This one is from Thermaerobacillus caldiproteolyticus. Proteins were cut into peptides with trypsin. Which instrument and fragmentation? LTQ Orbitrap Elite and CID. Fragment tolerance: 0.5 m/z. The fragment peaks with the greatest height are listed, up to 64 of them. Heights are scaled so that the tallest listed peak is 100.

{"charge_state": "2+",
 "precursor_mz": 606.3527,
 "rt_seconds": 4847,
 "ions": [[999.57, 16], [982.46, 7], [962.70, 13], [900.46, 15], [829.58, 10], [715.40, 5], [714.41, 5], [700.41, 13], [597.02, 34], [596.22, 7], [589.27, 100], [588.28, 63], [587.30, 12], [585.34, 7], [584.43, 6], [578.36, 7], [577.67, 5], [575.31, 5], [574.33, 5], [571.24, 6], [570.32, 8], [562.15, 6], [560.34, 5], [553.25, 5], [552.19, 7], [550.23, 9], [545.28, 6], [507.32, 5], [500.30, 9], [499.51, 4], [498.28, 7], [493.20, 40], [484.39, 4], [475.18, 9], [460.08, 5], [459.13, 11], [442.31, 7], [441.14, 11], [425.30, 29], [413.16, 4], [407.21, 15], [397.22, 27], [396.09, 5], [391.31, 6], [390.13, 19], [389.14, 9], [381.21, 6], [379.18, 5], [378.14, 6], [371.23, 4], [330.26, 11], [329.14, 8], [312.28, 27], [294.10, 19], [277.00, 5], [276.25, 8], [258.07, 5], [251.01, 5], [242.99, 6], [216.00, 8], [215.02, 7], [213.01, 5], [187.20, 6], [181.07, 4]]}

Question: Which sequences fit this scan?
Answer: LVVAEDSPLLR
Est. probability: 0.99

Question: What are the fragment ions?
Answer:
498.28	y4
585.34	y5
700.41	y6
829.58	y7
900.46	y8
999.57	y9
500.30	y9^2
312.28	b3
714.41	b7
982.46	y9-NH3
294.10	b3-H2O
597.02	prec-H2O^2

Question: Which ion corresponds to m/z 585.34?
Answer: Ion: y5. m/z: 585.34. Corresponds to the last 5 residues (SPLLR), charge 1+.